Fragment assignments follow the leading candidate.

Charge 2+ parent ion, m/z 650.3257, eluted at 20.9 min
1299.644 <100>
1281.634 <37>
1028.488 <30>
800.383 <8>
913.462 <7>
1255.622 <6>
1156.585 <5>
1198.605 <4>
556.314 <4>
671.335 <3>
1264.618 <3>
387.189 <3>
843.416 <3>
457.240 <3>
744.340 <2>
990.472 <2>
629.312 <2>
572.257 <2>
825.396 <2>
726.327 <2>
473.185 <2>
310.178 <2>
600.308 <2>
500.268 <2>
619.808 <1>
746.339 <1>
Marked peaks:
310.178	y2 +YK
457.240	y3 +F
556.314	y4 +V
671.335	y5 +D
800.383	y6 +E
913.462	y7 +I
1028.488	y8 +D
1156.585	y9 +K
387.189	b3 +(ac)-TKD
500.268	b4 +I
629.312	b5 +E
744.340	b6 +D
843.416	b7 +V
990.472	b8 +F
726.327	b6-H2O
825.396	b7-H2O
1299.644	p
473.185	internal-DIED
Top hit: (ac)-TKDIEDVFYK
Confidence: strong, 85%
Mods: acetylation on the N-terminus
Molecular formula: C60H90N12O20
Calculated monoisotopic mass: 1298.6394 Da
Matched intensity: 76%
Order not fixed by the main ion series: Y9-K10

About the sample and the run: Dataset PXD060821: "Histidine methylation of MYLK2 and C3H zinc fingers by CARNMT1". Organisms in this study: Caenorhabditis elegans and Homo sapiens. Recorded for this sample: strain: Flp-In T-REx 293 (HEK293-derived). Proteolytic enzyme: trypsin. The instrument used was timsTOF Pro.